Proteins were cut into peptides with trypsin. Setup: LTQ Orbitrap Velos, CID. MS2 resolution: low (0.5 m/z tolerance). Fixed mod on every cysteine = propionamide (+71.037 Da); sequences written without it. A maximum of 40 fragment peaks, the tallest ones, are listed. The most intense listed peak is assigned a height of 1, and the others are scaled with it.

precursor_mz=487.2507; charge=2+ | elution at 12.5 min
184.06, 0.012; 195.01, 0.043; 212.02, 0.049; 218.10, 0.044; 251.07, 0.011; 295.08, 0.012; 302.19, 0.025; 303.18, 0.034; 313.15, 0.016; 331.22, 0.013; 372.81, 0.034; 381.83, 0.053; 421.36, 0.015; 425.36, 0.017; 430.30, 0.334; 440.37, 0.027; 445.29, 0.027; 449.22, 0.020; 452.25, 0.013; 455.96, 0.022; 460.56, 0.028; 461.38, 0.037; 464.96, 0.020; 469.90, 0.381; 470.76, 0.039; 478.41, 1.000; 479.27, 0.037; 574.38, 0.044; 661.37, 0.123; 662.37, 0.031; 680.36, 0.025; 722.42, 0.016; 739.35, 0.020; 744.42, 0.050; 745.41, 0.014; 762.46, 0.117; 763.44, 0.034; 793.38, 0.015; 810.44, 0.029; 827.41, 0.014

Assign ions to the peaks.
218.10 is y2 +AK, 331.22 is y3 +I, 445.29 is y4 +N, 574.38 is y5 +E, 661.37 is y6 +S, 762.46 is y7 +T, 381.83 is y7++, 430.30 is y8++ +P, 212.02 is b2 +NP, 827.41 is b8, 744.42 is y7-H2O, 195.01 is b2-NH3, 739.35 is b7-NH3, 810.44 is b8-NH3, 478.41 is p-H2O++, 662.37 is y6 M+1, 763.44 is y7 M+1

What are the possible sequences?
NPTSENIAK
Certainty: near certain